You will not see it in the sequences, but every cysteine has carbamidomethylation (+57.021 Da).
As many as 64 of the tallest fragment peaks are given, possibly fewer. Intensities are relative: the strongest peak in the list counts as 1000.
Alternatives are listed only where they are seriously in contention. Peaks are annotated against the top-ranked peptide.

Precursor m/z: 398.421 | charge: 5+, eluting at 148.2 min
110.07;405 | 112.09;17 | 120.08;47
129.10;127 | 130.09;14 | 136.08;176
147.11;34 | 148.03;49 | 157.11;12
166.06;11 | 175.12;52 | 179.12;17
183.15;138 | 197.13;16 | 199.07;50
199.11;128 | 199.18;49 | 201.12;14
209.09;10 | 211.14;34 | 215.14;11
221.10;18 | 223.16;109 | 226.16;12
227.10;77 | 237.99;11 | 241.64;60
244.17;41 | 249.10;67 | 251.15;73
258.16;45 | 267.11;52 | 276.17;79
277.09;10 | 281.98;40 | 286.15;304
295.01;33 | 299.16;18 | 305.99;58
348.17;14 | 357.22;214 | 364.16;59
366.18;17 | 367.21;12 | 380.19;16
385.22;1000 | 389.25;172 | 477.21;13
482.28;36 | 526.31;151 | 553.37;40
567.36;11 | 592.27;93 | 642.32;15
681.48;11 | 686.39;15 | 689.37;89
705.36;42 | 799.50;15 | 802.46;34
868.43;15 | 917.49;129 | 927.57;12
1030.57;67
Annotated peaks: 110.07 [imm. H], 112.09 [imm. R-17], 136.08 [imm. Y], 157.11 [y1-18], 175.12 [y1], 183.15 [PI-28 internal], 197.13 [VP internal], 199.11 [PE-28 internal], 209.09 [PE-18 internal], 211.14 [PI internal], 215.14 [LT internal], 223.16 [HI-28 internal], 227.10 [PE internal], 241.64 [b4^2], 249.10 [EH-18 internal], 251.15 [HI internal], 258.16 [a2], 267.11 [EH internal], 276.17 [y2], 286.15 [b2], 357.22 [a3], 364.16 [PEH internal], 366.18 [HID internal], 367.21 [b3-18], 380.19 [EHI internal], 385.22 [b3], 389.25 [y3], 482.28 [b4], 526.31 [y4], 592.27 [PEHID internal], 689.37 [y5], 705.36 [PEHIDI internal], 802.46 [y6], 917.49 [y7], 1030.57 [y8]
First choice: REVPIPEHIDIYHLTR
Reliability: almost certain, 99%
Chemical formula: C90H142N26O25; Protein match: ATP-binding cassette sub-family F member 2 (ABCF2, Q9UG63); Location: 134-149; Protein's organism: Homo sapiens

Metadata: Organism: Homo sapiens. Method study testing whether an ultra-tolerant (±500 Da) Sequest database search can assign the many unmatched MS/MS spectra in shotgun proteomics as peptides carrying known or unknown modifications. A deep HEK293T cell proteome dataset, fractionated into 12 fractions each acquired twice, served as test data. The sample: strain: HEK293T; material: cells; method: Q Exactive, data-dependent MS/MS. Enzymatic digestion was performed using trypsin. The fragmentation method was HCD.